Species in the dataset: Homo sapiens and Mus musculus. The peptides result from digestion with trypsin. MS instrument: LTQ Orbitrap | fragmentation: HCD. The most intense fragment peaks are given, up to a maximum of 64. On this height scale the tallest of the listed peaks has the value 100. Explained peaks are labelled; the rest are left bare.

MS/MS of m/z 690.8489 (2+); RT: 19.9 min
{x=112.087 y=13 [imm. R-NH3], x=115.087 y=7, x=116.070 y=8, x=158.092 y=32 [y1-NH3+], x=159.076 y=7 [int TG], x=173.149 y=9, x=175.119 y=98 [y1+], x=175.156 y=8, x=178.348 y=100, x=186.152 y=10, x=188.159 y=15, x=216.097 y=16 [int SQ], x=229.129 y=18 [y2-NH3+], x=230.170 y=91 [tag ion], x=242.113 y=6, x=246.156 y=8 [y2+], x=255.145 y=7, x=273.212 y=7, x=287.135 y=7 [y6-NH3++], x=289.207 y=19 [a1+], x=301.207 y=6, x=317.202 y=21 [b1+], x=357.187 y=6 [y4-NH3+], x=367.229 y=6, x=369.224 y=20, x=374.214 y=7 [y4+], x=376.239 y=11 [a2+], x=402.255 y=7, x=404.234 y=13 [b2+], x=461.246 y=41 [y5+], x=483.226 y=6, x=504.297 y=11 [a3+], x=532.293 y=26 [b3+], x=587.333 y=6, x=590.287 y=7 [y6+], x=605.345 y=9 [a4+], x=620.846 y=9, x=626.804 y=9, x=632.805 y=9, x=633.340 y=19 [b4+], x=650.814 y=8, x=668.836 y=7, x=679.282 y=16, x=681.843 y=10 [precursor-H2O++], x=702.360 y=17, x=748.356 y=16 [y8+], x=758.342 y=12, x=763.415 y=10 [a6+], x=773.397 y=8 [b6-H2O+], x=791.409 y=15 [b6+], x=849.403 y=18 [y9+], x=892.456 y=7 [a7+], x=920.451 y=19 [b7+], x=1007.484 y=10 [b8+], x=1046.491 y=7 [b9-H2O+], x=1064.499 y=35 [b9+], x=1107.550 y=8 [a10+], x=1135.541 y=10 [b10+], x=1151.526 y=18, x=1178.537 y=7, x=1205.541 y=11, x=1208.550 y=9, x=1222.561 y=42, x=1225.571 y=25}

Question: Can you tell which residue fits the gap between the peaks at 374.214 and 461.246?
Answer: A difference of 87.032 is observed; it matches serine (S), residue mass 87.032.

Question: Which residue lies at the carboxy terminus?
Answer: Arginine, written R.

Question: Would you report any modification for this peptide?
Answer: Yes. Modification list: a TMT 6/10/11-plex tag on the N-terminus.

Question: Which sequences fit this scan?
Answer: (tmt)-SSQTGTESGAAR
Probability correct: 0.99
Alternatives: none